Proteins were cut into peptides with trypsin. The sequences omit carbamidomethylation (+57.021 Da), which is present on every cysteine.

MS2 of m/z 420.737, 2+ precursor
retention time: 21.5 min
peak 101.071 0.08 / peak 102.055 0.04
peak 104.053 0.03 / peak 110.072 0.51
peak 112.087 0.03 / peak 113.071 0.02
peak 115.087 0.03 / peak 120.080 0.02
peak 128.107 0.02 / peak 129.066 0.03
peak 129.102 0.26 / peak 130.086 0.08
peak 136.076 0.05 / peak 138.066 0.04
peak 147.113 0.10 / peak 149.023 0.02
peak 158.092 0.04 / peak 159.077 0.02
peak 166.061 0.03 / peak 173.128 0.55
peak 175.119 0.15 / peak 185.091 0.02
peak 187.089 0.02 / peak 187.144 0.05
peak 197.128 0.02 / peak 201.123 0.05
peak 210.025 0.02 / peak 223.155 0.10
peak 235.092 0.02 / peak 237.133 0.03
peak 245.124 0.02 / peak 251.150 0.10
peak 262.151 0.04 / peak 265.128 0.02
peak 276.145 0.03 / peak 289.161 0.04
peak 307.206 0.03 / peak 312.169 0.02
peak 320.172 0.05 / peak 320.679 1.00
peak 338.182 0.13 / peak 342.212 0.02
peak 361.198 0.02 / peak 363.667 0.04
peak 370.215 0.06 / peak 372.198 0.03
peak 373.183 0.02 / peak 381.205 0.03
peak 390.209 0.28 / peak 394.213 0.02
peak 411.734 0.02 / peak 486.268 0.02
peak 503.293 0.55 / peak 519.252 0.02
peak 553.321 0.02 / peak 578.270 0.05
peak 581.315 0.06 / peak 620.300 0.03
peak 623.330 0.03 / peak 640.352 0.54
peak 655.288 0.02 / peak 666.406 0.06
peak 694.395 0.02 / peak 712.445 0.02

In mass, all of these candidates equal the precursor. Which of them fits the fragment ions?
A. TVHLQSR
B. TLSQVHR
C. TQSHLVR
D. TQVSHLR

It is A, TVHLQSR. Matched ions (b and y): 9 for A, 2 for B, 2 for C and 2 for D.

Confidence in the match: near certain
Assignments: 101.071: immonium Q; 110.072: immonium H; 112.087: immonium R-NH3; 158.092: y1-NH3; 173.128: a2; 175.119: y1; 201.123: b2; 223.155: internal HL-CO; 237.133: internal VH; 245.124: y2-NH3; 251.150: internal HL; 262.151: y2; 312.169: y5-NH3++; 320.172: b3-H2O; 320.679: y5++; 338.182: b3; 370.215: y6++; 372.198: y3-H2O; 373.183: y3-NH3; 390.209: y3; 411.734: precursor-H2O++; 486.268: y4-NH3; 503.293: y4; 623.330: y5-NH3; 640.352: y5